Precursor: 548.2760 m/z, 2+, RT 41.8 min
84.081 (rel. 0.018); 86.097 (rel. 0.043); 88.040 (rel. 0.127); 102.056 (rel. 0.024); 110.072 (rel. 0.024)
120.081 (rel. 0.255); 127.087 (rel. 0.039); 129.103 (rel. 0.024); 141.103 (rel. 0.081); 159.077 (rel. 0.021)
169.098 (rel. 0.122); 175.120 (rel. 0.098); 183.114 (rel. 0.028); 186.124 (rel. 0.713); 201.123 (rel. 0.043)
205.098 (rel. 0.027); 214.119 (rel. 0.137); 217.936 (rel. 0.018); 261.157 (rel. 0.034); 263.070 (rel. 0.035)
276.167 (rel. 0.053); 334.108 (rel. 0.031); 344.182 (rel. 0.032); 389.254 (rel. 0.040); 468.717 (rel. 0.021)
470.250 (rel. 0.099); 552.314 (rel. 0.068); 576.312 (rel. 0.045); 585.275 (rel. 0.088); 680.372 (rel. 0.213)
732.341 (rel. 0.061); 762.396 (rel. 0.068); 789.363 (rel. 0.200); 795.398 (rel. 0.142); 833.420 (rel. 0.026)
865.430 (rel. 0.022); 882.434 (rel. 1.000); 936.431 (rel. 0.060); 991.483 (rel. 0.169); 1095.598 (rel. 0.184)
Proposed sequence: NVSDQYLTR [very high]
Modifications: none; Molecular formula: C46H74N14O17; Bonds covered: 7 of 8; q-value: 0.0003; From protein: Msx2-interacting protein (SPEN, Q96T58); Position in protein: 527-535; Organism: Homo sapiens; Observed mass: 1094.537 Da
Peaks accounted for: y1 = 175.120, y2 = 276.167, y3 = 389.254, y4 = 552.314, y5 = 680.372, y6 = 795.398, y7 = 882.434, b2 = 214.119, a2 = 186.124, imm. L/I = 86.097, imm. D = 88.040
Likely co-fragmented peptide: GTFGFDGHTR (2+, m/z 547.76): b2 = 159.077, y4 = 470.250, y5 = 585.275, y6 = 732.341, y7 = 789.363, y8 = 936.431

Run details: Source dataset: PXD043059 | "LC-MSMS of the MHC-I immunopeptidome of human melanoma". The analysed material came from Homo sapiens. Sample conditions: extract: MHC class I immunoprecipitated peptides. Digestion: none; peptides measured without protease treatment. Recorded on orbitrap.